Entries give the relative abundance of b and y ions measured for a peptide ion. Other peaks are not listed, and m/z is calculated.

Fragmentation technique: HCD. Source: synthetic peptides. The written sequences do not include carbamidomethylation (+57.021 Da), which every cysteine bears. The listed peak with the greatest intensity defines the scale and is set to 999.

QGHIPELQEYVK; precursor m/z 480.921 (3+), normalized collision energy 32
• (323.15,999) "b3+"
• (666.35,982) "y5+"
• (538.29,786) "y4+"
• (147.11,770) "y1+"
• (779.43,704) "y6+"
• (436.23,672) "b4+"
• (409.24,590) "y3+"
• (662.33,557) "b6+"
• (1005.53,557) "y8+"
• (246.18,442) "y2+"
• (503.27,426) "y8++"
• (908.47,279) "y7+"
• (390.22,164) "y6++"
• (775.41,164) "b7+"
• (331.67,115) "b6++"
• (388.21,49) "b7++"
• (533.28,49) "b5+"
• (598.29,49) "b10++"
• (267.15,33) "b5++"

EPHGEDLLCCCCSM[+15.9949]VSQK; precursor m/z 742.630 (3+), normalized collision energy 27
• (891.42,999) "b8+"
• (362.20,839) "y3+"
• (778.34,819) "b7+"
• (1175.43,799) "y9+"
• (855.37,779) "y7+"
• (668.23,739) "y10++"
• (1015.40,709) "y8+"
• (695.34,639) "y6+"
• (588.22,579) "y9++"
• (1051.45,390) "b9+"
• (1335.46,370) "y10+"
• (147.11,330) "y1+"
• (461.27,280) "y4+"
• (446.21,210) "b8++"
• (608.31,150) "y5+"
• (275.17,140) "y2+"
• (508.20,140) "y8++"
• (883.31,130) "b14++"
• (526.23,110) "b9++"
• (724.78,100) "y11++"
• (809.79,60) "b13++"
• (1211.48,60) "b10+"
• (389.67,50) "b7++"
• (606.24,50) "b10++"
• (932.84,50) "b15++"
• (364.16,40) "b3+"
• (428.19,40) "y7++"
• (550.23,40) "b5+"
• (686.26,40) "b11++"
• (781.32,40) "y12++"
• (1371.51,40) "b11+"

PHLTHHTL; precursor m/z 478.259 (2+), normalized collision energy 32
• (235.12,999) "b2+"
• (429.73,340) "y7++"
• (370.21,280) "y3+"
• (233.15,210) "y2+"
• (721.40,210) "y6+"
• (412.71,180) "b7++"

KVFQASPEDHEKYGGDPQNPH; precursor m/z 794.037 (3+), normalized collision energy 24
• (894.91,999) "b16++"
• (592.28,874) "y5+"
• (253.13,500) "y2+"
• (1064.49,375) "b19++"
• (689.81,250) "y12++"
• (698.85,250) "b12++"
• (780.38,250) "b13++"
• (1076.97,250) "y19++"
• (634.80,125) "b11++"
• (939.41,125) "y17++"
• (984.42,125) "y9+"

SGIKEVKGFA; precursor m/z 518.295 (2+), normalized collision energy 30
• (650.35,999) "y6+"
• (389.73,929) "y7++"
• (778.45,899) "y7+"
• (473.77,789) "b9++"
• (614.35,789) "b6+"
• (515.28,529) "b5+"
• (237.12,500) "y2+"
• (422.24,500) "y4+"
• (446.27,490) "y8++"
• (474.78,470) "y9++"
• (521.31,410) "y5+"
• (742.45,360) "b7+"
• (400.24,340) "b8++"
• (799.47,340) "b8+"
• (258.14,280) "b3+"
• (145.06,180) "b2+"

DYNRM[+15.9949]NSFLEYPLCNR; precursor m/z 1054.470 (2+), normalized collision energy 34
• (822.39,999) "y6+"
• (659.33,692) "y5+"
• (175.12,615) "y1+"
• (1064.52,384) "y8+"
• (549.24,307) "b4+"
• (951.44,307) "y7+"
• (289.16,230) "y2+"
• (1286.55,230) "b10+"
• (1298.62,230) "y10+"
• (1412.66,230) "y11+"
• (279.10,154) "b2+"
• (996.96,154) "y15++"
• (1211.59,154) "y9+"

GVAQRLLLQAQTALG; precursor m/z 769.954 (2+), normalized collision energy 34
• (979.60,999) "b9+"
• (851.55,959) "b8+"
• (738.46,939) "b7+"
• (1050.64,689) "b10+"
• (189.12,310) "y2+"
• (1178.70,300) "b11+"
• (490.31,240) "b9++"
• (512.29,240) "b5+"
• (525.82,230) "b10++"
• (625.38,210) "b6+"
• (640.38,180) "b12++"
• (157.10,150) "b2+"
• (426.28,140) "b8++"
• (1350.79,140) "b13+"
• (741.44,100) "y14++"
• (1279.75,90) "b12+"
• (228.13,60) "b3+"
• (260.16,60) "y3+"
• (369.73,60) "b7++"
• (356.19,50) "b4+"
• (589.85,50) "b11++"
• (361.21,40) "y4+"
• (489.27,40) "y5+"

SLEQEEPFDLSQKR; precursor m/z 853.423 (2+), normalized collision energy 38
• (990.54,999) "y8+"
• (631.39,470) "y5+"
• (201.12,270) "b2+"
• (1119.58,230) "y9+"
• (175.12,180) "y1+"
• (1248.62,160) "y10+"
• (518.30,140) "y4+"
• (746.42,140) "y6+"
• (330.17,100) "b3+"
• (893.48,80) "y7+"
• (495.77,70) "y8++"
• (303.21,50) "y2+"
• (431.27,40) "y3+"
• (587.27,40) "b5+"
• (1376.68,40) "y11+"
• (458.22,30) "b4+"
• (1505.72,30) "y12+"
• (447.25,10) "y7++"

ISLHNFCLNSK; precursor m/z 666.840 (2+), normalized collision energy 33
• (510.24,999) "y8++"
• (882.41,779) "y7+"
• (147.11,474) "y1+"
• (1019.47,440) "y8+"
• (234.14,423) "y2+"
• (610.30,406) "y10++"
• (768.37,356) "y6+"
• (201.12,288) "b2+"
• (348.19,271) "y3+"
• (566.78,254) "y9++"
• (451.27,220) "b4+"
• (872.41,220) "b7+"
• (621.30,102) "y5+"
• (461.27,85) "y4+"
• (985.49,85) "b8+"

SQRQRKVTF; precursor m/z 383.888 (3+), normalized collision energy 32
• (392.73,999) "b6++"
• (166.09,759) "y1+"
• (492.79,250) "b8++"
• (442.26,210) "b7++"
• (267.13,140) "y2+"
• (328.68,130) "b5++"
• (216.10,100) "b2+"
• (656.36,90) "b5+"
• (372.20,60) "b3+"
• (467.78,30) "y7++"
• (366.20,20) "y3+"
• (389.73,20) "y6++"
• (531.81,20) "y8++"

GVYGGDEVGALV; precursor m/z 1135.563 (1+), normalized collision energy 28
• (777.34,999) "b8+"
• (905.40,879) "b10+"
• (678.27,679) "b7+"
• (1018.48,559) "b11+"
• (549.23,260) "b6+"
• (834.36,220) "b9+"

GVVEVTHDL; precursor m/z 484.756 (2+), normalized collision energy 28
• (713.35,999) "y6+"
• (812.41,829) "y7+"
• (584.30,749) "y5+"
• (157.10,450) "b2+"
• (485.24,400) "y4+"
• (384.19,350) "y3+"
• (406.71,280) "y7++"
• (256.17,240) "b3+"
• (385.21,110) "b4+"
• (132.10,30) "y1+"
• (247.13,30) "y2+"
• (837.41,20) "b8+"